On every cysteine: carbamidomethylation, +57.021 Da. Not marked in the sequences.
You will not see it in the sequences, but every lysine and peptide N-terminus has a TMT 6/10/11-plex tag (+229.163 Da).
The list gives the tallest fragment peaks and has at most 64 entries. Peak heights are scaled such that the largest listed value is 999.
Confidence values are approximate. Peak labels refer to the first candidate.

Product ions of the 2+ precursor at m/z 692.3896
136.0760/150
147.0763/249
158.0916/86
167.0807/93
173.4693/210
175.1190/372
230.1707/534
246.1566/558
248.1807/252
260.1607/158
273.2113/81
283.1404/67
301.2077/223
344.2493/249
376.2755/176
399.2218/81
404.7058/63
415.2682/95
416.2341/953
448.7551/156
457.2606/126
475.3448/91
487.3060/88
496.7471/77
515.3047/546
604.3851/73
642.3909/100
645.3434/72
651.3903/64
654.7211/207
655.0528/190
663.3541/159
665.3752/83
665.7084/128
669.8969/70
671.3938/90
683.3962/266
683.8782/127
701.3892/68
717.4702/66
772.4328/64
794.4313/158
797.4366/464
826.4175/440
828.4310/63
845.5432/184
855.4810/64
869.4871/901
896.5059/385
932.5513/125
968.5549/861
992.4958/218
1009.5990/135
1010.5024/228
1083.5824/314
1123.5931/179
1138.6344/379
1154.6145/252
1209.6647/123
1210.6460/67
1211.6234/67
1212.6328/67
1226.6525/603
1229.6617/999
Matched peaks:
158.09,y1-NH3
175.12,y1
230.17,intact tag
246.16,y2
273.21,a1
283.14,PAN internal
301.21,b1
416.23,b2
487.31,a3
515.30,b3
683.40,b5
683.88,parent-NH3(2+)
701.39,y6
772.43,y7
797.44,b6
869.49,y8
896.51,b7
968.55,y9
1009.60,b8
1083.58,y10
1138.63,b9
1209.66,b10
Call: ADVPANVIEAR (90%)
Chemical formula: C57[13C]4H103N16[15N]O19; Calculated monoisotopic mass: 1382.7721 Da; Mass error: -5.4 ppm; Backbone bonds with an ion: 10 of 10; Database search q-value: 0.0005; From protein: Uncharacterized protein (CHLRE_09g410250v5, A8J4M8); Species: Chlamydomonas reinhardtii; Measured neutral mass: 1382.765 Da

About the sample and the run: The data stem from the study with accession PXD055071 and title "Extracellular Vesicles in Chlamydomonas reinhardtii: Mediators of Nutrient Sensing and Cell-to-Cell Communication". Sample: Chlamydomonas reinhardtii. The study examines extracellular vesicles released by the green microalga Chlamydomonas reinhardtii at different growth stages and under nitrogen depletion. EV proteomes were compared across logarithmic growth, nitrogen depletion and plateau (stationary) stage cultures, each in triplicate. Sample conditions: material: extracellular vesicles from culture medium. Protease: trypsin. Instrument: Orbitrap Fusion (fragmentation by HCD).